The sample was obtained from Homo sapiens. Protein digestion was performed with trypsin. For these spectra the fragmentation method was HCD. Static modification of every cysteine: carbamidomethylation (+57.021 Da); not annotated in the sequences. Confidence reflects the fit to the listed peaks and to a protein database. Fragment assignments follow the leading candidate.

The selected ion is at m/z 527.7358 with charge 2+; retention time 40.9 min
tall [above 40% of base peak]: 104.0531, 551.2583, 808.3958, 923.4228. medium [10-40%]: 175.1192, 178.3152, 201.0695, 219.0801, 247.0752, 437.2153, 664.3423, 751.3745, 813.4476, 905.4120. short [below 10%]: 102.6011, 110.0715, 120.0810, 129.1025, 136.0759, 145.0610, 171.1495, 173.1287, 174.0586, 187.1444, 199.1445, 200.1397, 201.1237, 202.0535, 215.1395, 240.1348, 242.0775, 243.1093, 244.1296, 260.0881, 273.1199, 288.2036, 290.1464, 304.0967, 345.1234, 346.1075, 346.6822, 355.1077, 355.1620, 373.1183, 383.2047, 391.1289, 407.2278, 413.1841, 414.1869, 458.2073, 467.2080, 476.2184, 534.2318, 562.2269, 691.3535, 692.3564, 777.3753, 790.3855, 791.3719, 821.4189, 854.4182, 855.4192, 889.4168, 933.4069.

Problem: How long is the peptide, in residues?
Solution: Number of residues: 9.

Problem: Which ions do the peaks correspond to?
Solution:
m/z 175.1192: y1
m/z 290.1464: y2
m/z 437.2153: y3
m/z 551.2583: y4
m/z 664.3423: y5
m/z 751.3745: y6
m/z 808.3958: y7
m/z 923.4228: y8
m/z 247.0752: b2
m/z 304.0967: b3
m/z 391.1289: b4
m/z 273.1199: y2-17
m/z 534.2318: y4-17
m/z 790.3855: y7-18
m/z 791.3719: y7-17
m/z 905.4120: y8-18
m/z 373.1183: b4-18
m/z 219.0801: a2
m/z 145.0610: GS internal
m/z 173.1287: SL-28 internal
m/z 201.1237: SL internal
m/z 242.0775: DGS-18 internal
m/z 260.0881: DGS internal
m/z 104.0531: Imm-M
m/z 120.0810: Imm-F

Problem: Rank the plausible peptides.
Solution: MDGSLNFN(deam)R (prob. 99%)

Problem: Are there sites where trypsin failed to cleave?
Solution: Count: 0.

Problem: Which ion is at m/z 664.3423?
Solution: For m/z 664.3423, the assignment is y5: the last 5 residues (LNFNR), charge 1+.